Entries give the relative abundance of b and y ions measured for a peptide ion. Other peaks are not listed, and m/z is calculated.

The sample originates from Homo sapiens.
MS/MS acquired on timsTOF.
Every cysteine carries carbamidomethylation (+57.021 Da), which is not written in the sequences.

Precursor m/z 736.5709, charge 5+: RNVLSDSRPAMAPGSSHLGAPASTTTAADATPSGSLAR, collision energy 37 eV
246.156	23	y2
344.193	29	y7^2
359.240	38	y3
394.717	53	y8^2
430.235	31	y9^2
446.272	18	y4
464.752	36	b8^2
503.294	11	y5
523.267	30	y11^2
590.326	46	y6
609.310	37	y13^2
614.317	20	b11^2
649.835	47	b12^2
685.363	48	b6
687.378	41	y7
753.873	19	y16^2
770.388	25	b15^2
788.426	100	y8
789.392	44	y17^2
813.904	28	b16^2
859.463	25	y9
882.434	35	b17^2
958.490	33	y21^2
967.487	15	b19^2
974.490	42	y10
1003.005	27	b20^2
1045.527	55	y11
1070.535	16	y23^2
1116.564	40	y12
1130.566	13	b23^2
1142.562	26	y25^2
1217.612	27	y13
1226.607	28	y27^2
1227.626	18	b11
1318.660	54	y14
1353.175	22	b28^2

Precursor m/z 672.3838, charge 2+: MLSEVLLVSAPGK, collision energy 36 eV
372.224	100	y4
459.256	66	y5
558.325	94	y6
671.409	42	y7
673.359	70	b6
784.493	72	y8
883.561	53	y9
1099.636	78	y11

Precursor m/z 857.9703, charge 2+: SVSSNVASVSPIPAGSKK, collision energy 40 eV
275.208	39	y2
574.283	100	b6
587.351	50	y6
645.320	65	b7
797.488	23	y8
831.421	57	b9
884.520	32	y9
983.588	25	y10
1070.620	36	y11
1128.589	24	b12
1141.658	28	y12

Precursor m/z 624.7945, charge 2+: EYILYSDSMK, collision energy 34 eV
278.153	18	y2
293.113	33	b2
406.197	13	b3
480.212	20	y4
519.281	21	b4
567.244	35	y5
730.308	100	y6
843.392	19	y7
956.476	13	y8

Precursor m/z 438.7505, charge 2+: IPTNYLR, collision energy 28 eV
451.266	18	y3
565.309	49	y4
589.298	9	b5
666.357	100	y5
763.410	82	y6